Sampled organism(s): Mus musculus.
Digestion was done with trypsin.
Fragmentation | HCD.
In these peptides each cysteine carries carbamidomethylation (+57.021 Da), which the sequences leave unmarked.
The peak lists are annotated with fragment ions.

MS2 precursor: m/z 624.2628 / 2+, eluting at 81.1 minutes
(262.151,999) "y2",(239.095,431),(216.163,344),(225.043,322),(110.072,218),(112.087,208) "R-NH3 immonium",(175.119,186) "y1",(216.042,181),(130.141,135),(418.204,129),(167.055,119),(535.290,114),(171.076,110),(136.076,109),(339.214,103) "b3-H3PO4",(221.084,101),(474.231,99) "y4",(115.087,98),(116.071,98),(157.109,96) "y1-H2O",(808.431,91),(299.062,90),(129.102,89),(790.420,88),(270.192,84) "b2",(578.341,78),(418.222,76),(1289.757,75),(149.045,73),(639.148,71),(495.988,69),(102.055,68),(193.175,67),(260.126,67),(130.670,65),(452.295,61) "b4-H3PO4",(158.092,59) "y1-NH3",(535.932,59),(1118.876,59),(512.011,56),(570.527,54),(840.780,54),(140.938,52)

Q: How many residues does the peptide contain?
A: Residue count: 10.

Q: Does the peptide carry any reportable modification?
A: Yes: phosphorylation on S3 and phosphorylation on S6.

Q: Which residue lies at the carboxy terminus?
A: Arginine [R].

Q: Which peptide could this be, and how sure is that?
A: RLS(ph)LGS(ph)PDSR 99%

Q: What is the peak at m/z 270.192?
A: The m/z 270.192 peak is b2, meaning the first 2 residues (RL), charge 1+.

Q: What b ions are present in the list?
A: b2.

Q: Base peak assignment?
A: m/z 262.151 is identified as y2, representing the last 2 residues (SR), charge 1+.